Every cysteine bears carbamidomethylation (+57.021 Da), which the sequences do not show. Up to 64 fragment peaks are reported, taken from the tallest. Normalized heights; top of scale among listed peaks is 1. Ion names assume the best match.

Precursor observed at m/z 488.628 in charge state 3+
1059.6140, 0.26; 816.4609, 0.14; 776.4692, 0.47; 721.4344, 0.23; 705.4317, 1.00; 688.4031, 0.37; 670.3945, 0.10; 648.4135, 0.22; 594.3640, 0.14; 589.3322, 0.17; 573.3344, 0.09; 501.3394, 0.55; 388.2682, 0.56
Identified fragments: none
Leading candidate: no reliable match
Precursor neutral mass: 1462.862 Da

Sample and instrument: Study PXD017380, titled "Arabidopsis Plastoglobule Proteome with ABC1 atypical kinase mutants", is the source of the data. Sample: Arabidopsis thaliana. Sample conditions: strain: Col-0; time: 2.5 weeks growth; medium: soil, 16 hour photoperiod. Digestion enzyme: trypsin. Instrument used: Q Exactive.